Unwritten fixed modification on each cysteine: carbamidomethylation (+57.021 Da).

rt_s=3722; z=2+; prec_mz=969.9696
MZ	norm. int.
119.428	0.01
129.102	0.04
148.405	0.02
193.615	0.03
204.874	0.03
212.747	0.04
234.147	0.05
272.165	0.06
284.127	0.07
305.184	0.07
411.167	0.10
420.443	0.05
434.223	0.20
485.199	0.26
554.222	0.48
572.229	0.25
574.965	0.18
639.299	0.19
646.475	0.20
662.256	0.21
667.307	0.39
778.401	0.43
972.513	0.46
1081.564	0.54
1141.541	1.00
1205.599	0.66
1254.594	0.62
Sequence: [Gln->pyro-Glu]-QATSGGSLLSFETGSVEASK
Confidence in the match: 0.90
Mods: cyclisation to pyroglutamate on the N-terminus
Theoretical neutral mass: 1937.9218 Da
Bonds covered: 8 of 19
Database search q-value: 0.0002
Protein: cysteine-S-conjugate beta-lyase (CHLRE_16g669550v5, A0A2K3CUB3)
Protein positions: 542-561
Taxon: Chlamydomonas reinhardtii
Order not shown by the fragments: Q1-T3, S4-G6, S10-E12, T13-V16, S19-K20
Fragment ions:
1141.541  y11+
554.222  b7-H2O+
778.401  y8+
667.307  b8-H2O+
485.199  b6+
572.229  b7+
434.223  y4+
284.127  b3+
305.184  y3+
234.147  y2+
129.102  y1-H2O+

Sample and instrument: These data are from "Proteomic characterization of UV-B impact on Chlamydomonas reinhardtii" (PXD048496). Sampled organism(s): Chlamydomonas reinhardtii. Experimental condition: material: cells, membrane-enriched pellet; treatment: UV-B; time: 16 h; medium: High Salt Medium. Enzyme used for proteolysis: trypsin. Acquisition was done on Q Exactive HF.